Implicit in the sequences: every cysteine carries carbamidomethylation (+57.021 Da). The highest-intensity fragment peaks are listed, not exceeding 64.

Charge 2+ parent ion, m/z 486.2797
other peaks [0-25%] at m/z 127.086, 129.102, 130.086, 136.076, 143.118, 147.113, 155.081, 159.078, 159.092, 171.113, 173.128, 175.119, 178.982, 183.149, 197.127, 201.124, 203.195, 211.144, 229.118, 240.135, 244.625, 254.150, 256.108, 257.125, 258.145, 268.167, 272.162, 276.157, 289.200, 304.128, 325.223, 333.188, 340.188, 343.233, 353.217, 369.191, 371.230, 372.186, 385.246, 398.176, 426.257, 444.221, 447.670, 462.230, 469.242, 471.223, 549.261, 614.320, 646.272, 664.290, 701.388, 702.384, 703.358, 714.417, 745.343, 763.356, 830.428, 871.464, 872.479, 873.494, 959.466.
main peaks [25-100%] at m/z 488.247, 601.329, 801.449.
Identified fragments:
175.119	y1
488.247	y4
244.625	y4 2+
601.329	y5
714.417	y6
801.449	y7
872.479	y8
171.113	b2
258.145	b3
371.230	b4
471.223	y4-NH3
240.135	b3-H2O
353.217	b4-H2O
143.118	a2
343.233	a4
159.078	int(AS)
173.128	int(SL-CO)
183.149	int(IP-CO)
201.124	int(SL)
211.144	int(IP)
254.150	int(ASL-H2O)
272.162	int(ASL)
385.246	int(ASLI)
Likeliest peptide: VASLIPTDR [almost certain]
Modifications: none
Precursor error: +0.1 ppm
Bonds covered: 6 of 8
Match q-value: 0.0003
From protein: Deoxyribonuclease TATDN1 (LOC113502851, A0A7E5WI65)
Protein positions: 211-219
Residues the ladder does not order: P6-D8

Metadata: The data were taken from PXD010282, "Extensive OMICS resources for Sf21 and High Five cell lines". Species listed for the study: Spodoptera frugiperda and Trichoplusia ni. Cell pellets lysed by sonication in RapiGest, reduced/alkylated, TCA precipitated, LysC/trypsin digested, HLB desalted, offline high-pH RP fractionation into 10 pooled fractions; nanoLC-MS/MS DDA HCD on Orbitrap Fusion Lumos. Recorded for this sample: strain: High Five; material: cells; extract: tryptic peptides, high pH reversed-phase prefractionated; method: MaxQuant Andromeda peak list, HCD FTMS. Proteins were digested with trypsin. Note that fragments of known charge are reported as if singly charged.